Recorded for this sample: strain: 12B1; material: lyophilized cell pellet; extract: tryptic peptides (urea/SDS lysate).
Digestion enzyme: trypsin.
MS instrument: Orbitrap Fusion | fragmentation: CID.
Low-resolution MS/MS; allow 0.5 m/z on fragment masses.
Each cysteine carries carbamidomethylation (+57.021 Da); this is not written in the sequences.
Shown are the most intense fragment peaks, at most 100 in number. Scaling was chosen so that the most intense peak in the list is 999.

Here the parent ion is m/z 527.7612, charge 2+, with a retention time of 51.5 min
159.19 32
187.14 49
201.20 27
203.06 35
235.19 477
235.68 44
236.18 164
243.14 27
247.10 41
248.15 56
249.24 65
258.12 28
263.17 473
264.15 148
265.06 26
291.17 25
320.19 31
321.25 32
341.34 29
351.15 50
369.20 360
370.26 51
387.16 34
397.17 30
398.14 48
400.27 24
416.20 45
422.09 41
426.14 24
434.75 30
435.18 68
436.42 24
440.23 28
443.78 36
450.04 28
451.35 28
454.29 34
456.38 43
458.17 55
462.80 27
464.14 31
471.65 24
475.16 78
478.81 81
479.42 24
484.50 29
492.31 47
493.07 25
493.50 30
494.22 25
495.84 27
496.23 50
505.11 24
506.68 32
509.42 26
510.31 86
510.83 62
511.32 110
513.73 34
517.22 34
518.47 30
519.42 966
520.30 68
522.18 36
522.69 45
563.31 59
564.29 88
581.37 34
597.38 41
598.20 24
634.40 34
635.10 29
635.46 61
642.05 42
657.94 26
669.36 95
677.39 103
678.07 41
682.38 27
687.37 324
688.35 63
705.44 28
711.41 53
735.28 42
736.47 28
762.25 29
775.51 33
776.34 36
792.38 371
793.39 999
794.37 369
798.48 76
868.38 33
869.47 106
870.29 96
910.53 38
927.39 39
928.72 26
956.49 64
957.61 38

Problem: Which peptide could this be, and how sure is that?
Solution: VYGTAWETK, secure, 98%

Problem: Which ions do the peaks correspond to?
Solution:
a2 235.19
b2 263.17
y7 792.38
y4 563.31
y2 248.15
b5 492.31
y6 735.28
y5 634.40
imm(W) 159.19
b3 320.19

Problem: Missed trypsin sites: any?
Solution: No.

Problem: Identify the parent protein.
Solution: threonine--tRNA ligase (AB1Y20_015389, A0AB34K016), residues 233 to 241.